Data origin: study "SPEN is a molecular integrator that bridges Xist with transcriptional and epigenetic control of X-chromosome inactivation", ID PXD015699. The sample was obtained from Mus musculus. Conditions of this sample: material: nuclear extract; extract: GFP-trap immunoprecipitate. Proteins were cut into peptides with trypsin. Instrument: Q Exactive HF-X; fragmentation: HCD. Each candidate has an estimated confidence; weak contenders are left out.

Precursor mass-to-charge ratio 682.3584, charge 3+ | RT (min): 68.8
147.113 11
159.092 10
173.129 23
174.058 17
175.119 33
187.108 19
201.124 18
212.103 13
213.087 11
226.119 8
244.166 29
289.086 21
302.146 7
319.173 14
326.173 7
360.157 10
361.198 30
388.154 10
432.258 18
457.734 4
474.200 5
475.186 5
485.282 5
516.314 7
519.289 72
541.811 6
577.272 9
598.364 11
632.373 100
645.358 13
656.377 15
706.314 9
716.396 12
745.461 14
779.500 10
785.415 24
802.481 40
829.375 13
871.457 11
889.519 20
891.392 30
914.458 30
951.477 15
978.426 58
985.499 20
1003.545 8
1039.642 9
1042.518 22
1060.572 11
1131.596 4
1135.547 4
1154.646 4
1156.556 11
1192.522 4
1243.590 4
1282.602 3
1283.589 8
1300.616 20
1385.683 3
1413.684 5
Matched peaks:
- y1 +R, 175.119
- y3 +SG, 319.173
- y4 +L, 432.258
- y5 +S, 519.289
- y6 +L, 632.373
- y7 +I, 745.461
- y8 +G, 802.481
- y9 +S, 889.519
- y10 +N, 1003.545
- y11 +G, 1060.572
- b2 +SL, 201.124
- b6, 656.377
- b7 +E, 785.415
- b8 +E, 914.458
- b8++, 457.734
- b9 +A, 985.499
- b10 +G, 1042.518
- b11 +N, 1156.556
- b12 +S, 1243.590
- b13 +G, 1300.616
- b14 +I, 1413.684
- y3-NH3, 302.146
- b13-H2O, 1282.602
- b13-NH3, 1283.589
- a2, 173.129
Suggested sequence: SLDRALEEAGNSGILSLSGR (99%)
Calculated mass: 2044.0549 Da | Species: Mus musculus | Precursor neutral mass: 2044.053 Da